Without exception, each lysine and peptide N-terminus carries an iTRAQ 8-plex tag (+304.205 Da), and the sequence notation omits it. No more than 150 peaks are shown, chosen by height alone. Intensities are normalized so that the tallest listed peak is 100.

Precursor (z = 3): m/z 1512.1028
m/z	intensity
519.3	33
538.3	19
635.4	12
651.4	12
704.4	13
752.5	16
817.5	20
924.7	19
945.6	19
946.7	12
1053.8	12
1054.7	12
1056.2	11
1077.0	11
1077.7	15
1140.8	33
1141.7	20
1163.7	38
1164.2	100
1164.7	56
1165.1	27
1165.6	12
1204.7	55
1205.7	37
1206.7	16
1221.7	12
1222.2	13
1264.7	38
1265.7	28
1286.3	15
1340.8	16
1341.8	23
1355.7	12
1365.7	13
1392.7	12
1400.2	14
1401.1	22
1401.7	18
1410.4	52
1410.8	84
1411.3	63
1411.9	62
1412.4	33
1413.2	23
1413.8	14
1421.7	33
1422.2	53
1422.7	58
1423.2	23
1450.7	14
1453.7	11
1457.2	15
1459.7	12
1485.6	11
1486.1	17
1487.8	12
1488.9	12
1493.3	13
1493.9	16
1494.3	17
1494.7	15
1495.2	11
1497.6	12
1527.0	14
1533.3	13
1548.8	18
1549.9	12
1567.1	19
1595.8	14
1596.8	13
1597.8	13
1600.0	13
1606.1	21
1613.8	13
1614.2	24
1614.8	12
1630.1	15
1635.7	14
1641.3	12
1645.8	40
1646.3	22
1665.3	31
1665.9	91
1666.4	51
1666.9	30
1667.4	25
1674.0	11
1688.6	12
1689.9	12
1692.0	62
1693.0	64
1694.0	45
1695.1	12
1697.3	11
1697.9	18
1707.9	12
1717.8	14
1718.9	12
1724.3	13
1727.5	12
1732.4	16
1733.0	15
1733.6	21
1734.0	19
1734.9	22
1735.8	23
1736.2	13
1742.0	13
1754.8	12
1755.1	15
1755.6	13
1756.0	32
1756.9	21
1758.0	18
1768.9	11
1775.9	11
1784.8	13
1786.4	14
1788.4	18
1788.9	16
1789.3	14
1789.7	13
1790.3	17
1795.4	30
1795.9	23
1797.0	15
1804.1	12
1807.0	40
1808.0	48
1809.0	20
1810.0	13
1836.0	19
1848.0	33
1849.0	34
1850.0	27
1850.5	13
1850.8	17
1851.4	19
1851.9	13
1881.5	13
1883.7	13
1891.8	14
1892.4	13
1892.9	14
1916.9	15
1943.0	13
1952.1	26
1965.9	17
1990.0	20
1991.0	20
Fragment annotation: b2 = 519.3; y2 = 538.3; b4 = 704.4; y4 or y11²⁺ = 752.5; b5 = 817.5; b6 = 945.6; b6 13C = 946.7; y7 = 1053.8; y8 = 1140.8; y8 13C = 1141.7; y16²⁺ = 1163.7; b9 = 1204.7; b9 13C = 1205.7; y10 = 1340.8; y20²⁺ = 1401.1; b11-H2O = 1401.7; b21²⁺ = 1422.7; y22²⁺ = 1493.9; b12 = 1548.8; b12 13C = 1549.9; b25²⁺ = 1641.3; y25²⁺ = 1665.9; y13-H2O = 1674.0; y13 = 1692.0; y13 13C = 1693.0; b26²⁺ = 1697.9; b28²⁺ = 1784.8; y28²⁺ = 1795.4; y14 = 1807.0; y14 13C = 1808.0; b15 = 1836.0
Putative peptide: VDNALQSGN(deam)SQESVTEQ(deam)DSKDSTYSLSSTLTLSK
Confidence in the match: likely
Next best: VDNALQSGNSQ(deam)ESVTEQ(deam)DSKDSTYSLSSTLTLSK - long shot
Neutral mass: 4533.287 Da

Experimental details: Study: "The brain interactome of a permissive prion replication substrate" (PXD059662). The sample originates from Mus musculus. Sample conditions: material: brain; treatment: in vivo formaldehyde crosslinking (transcardiac perfusion); extract: anti-PrP immunoprecipitation eluate (HuM-D18 Fab), tryptic peptides. The digesting enzyme was trypsin. The instrument in this experiment was Orbitrap Fusion; ions were fragmented by CID. Fragment m/z values are accurate only to about 0.5.